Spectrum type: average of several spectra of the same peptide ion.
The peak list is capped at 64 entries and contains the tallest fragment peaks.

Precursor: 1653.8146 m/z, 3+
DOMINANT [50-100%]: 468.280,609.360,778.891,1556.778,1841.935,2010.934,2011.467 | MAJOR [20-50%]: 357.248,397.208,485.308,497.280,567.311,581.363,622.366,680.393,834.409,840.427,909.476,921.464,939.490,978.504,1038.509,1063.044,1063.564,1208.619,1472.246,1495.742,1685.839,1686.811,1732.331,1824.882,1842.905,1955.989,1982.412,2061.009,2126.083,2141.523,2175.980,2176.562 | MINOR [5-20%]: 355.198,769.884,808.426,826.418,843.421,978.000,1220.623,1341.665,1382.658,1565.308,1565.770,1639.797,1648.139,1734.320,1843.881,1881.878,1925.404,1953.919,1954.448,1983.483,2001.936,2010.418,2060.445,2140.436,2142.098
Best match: LPDAVIAC[Carbamidomethyl]VGGGSNAIGMFADFINETN[Deamidated]VGLIGVEPGGHGIETGEHGAPLK
ID confidence: 75%
Other candidates: LPDAVIAC[Carbamidomethyl]VGGGSNAIGMFADFIN[Deamidated]ETNVGLIGVEPGGHGIETGEHGAPLK, 20%
These differ only in where the modification sits.
Identified fragments for the first candidate:
- y16, 1556.778
- y16++, 778.891
- y41++, 2010.934
- y5-NH3, 468.280
- b6, 609.360
- y41++ isotope, 2011.467
- y19, 1841.935
- y19++, 921.464
- b4, 397.208
- y17, 1685.839
- y12, 1208.619
- b7, 680.393
- y11-H2O++, 567.311
- y3, 357.248
- b9, 939.490
- y9, 909.476
- y5, 485.308
- b10-H2O, 978.504
- y36++, 1824.882
- y6, 622.366
- a6, 581.363
- y22++, 1063.044
- y44++, 2175.980
- y29++, 1472.246
- y17-H2O++, 834.409
- y40++, 1982.412
- b8, 840.427
- y10, 1038.509
- b16, 1495.742
- y37++, 1881.878
- b15, 1382.658
- y25++, 1220.623
- y41-H2O++, 2001.936
- y17++, 843.421
- y39++ isotope, 1954.448
- y39++, 1953.919
- y42++, 2060.445
- y8, 808.426
- y16-H2O++, 769.884
- y20++, 978.000
- y38++, 1925.404
- precursor-NH3+++, 1648.139
- y31++, 1565.308

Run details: Sample: Escherichia coli. Fragmentation was done with HCD.